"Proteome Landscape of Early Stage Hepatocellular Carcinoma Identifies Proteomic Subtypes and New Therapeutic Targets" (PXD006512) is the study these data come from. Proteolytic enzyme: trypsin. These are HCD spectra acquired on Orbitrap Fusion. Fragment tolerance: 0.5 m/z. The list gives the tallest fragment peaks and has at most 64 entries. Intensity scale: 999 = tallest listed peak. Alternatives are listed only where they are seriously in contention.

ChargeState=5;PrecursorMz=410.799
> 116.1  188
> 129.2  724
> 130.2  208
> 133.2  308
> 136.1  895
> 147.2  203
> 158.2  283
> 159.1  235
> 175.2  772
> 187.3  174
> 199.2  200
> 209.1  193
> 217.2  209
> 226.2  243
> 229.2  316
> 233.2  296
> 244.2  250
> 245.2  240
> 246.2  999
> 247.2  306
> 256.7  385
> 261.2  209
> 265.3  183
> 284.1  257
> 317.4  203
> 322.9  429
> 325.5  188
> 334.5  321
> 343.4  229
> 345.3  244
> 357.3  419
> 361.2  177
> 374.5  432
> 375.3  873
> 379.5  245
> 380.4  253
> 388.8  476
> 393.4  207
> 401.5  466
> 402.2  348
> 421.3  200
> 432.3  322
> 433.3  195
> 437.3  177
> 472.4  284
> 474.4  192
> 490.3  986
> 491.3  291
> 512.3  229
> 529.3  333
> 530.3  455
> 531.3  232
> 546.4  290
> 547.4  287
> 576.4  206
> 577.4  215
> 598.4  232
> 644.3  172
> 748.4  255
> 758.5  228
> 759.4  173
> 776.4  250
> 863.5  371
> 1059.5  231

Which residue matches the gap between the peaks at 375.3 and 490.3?
The residue mass of aspartate (D) is 115.0, which matches the gap of 115.0.

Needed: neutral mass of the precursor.
Computed: 2048.959 Da. Method: (m/z − 1.00728) × 5.

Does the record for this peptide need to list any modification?
Yes. The peptide carries the following: carbamidomethylation on C5.

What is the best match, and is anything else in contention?
KREDC(cam)SPADKPYIDEAR
Certainty: 0.99

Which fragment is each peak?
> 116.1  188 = unknown
> 129.2  724 = unknown
> 130.2  208 = unknown
> 133.2  308 = unknown
> 136.1  895 = Y immonium
> 147.2  203 = unknown
> 158.2  283 = y1-NH3
> 159.1  235 = unknown
> 175.2  772 = y1
> 187.3  174 = unknown
> 199.2  200 = unknown
> 209.1  193 = unknown
> 217.2  209 = unknown
> 226.2  243 = unknown
> 229.2  316 = y2-NH3
> 233.2  296 = unknown
> 244.2  250 = unknown
> 245.2  240 = unknown
> 246.2  999 = y2
> 247.2  306 = unknown
> 256.7  385 = unknown
> 261.2  209 = unknown
> 265.3  183 = b4++
> 284.1  257 = unknown
> 317.4  203 = unknown
> 322.9  429 = unknown
> 325.5  188 = unknown
> 334.5  321 = unknown
> 343.4  229 = unknown
> 345.3  244 = b5++
> 357.3  419 = unknown
> 361.2  177 = unknown
> 374.5  432 = unknown
> 375.3  873 = y3
> 379.5  245 = unknown
> 380.4  253 = unknown
> 388.8  476 = b6++
> 393.4  207 = y10+++
> 401.5  466 = unknown
> 402.2  348 = unknown
> 421.3  200 = unknown
> 432.3  322 = y7++
> 433.3  195 = unknown
> 437.3  177 = b7++
> 472.4  284 = unknown
> 474.4  192 = unknown
> 490.3  986 = y4
> 491.3  291 = y4 M+1
> 512.3  229 = b4-NH3
> 529.3  333 = b4
> 530.3  455 = b9++
> 531.3  232 = unknown
> 546.4  290 = unknown
> 547.4  287 = unknown
> 576.4  206 = unknown
> 577.4  215 = unknown
> 598.4  232 = unknown
> 644.3  172 = unknown
> 748.4  255 = y6-H2O or a6
> 758.5  228 = b6-H2O
> 759.4  173 = unknown
> 776.4  250 = b6
> 863.5  371 = y7
> 1059.5  231 = b9

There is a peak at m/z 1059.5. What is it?
For m/z 1059.5, the assignment is b9: the first 9 residues (KREDCSPAD), charge 1+.

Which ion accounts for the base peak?
m/z 246.2 is labelled y2, which refers to the last 2 residues (AR), charge 1+.